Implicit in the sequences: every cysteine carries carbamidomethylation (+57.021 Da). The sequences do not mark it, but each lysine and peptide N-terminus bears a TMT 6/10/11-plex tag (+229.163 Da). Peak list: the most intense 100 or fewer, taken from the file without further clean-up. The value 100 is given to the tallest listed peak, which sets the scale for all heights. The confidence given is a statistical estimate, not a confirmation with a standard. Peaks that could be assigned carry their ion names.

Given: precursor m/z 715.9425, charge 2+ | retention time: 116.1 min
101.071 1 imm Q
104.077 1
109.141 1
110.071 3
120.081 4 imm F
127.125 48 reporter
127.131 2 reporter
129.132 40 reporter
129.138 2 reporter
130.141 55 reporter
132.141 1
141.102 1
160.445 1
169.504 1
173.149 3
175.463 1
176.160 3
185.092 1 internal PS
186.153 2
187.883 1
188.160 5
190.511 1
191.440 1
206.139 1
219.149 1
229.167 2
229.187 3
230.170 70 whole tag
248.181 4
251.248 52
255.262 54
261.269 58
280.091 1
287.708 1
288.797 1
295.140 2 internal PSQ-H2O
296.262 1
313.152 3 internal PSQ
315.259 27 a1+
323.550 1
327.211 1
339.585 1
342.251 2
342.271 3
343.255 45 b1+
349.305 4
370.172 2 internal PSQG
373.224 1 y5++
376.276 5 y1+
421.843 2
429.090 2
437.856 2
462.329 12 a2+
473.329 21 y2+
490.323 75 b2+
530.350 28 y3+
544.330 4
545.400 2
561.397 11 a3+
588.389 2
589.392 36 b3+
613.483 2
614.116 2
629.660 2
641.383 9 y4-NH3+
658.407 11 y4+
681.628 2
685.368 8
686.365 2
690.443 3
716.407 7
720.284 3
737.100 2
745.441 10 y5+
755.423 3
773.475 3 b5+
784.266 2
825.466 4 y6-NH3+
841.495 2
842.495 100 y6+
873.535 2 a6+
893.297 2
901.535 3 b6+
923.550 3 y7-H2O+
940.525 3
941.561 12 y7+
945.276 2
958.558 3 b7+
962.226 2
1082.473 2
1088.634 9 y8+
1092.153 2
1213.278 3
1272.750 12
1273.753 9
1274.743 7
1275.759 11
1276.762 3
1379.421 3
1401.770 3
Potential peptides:
* IFVPSQGPK, confident, 99%
Elemental formula: C62[13C]8H113N13[15N]2O16
Theoretical neutral mass: 1429.8699 Da
Mass error: +0.4 ppm
Intensity explained: 66%
Cleavages seen: 8 of 8
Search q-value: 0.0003
Measured neutral mass: 1429.870 Da

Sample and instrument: In terms of species, the sample is from Mytilus galloprovincialis. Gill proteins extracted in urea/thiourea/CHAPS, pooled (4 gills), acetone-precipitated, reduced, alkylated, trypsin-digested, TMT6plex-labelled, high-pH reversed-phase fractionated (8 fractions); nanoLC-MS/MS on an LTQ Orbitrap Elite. Recorded for this sample: run type: fraction series; material: gills; mixed conditions: control, solvent control (acetone) and TDCPP 10 µg/L at 7 and 28 days; extract: high pH reversed-phase peptide fraction; fraction: fraction 8. Digest: trypsin. Recorded on LTQ Orbitrap Elite.